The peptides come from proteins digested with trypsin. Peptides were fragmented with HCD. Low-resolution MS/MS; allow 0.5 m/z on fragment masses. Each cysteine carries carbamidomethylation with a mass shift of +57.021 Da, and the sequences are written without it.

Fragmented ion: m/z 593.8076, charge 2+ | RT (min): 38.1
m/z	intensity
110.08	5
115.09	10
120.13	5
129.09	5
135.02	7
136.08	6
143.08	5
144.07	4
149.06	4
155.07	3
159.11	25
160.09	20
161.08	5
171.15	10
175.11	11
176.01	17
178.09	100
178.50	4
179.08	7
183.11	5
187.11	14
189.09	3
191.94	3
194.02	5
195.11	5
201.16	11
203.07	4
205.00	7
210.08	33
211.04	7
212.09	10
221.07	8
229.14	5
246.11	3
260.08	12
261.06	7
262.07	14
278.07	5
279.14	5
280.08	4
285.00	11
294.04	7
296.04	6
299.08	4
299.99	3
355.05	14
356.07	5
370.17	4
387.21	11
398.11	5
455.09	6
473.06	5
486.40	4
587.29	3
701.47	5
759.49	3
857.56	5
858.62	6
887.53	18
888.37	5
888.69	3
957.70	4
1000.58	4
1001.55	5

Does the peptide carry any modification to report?
Nope.

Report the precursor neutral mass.
Subtract 1.00728 from the m/z and multiply the result by 2: 1185.601 Da.

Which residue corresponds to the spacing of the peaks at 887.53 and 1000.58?
The spacing comes out at 113.05. That corresponds to leucine or isoleucine (L/I), residue mass 113.08.

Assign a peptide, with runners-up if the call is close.
SVLGENTVPDR
Reliability: 99%

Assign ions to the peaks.
159.11 a2, 175.11 y1, 187.11 b2, 370.17 y3-NH3, 387.21 y3, 587.29 y5, 887.53 y8, 888.37 y8 isotope, 1000.58 y9

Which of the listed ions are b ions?
b2.

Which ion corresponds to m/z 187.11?
mz=187.11; ion=b2; description=the first 2 residues (SV), charge 1+

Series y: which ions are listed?
y1, y3, y5, y8 and y9.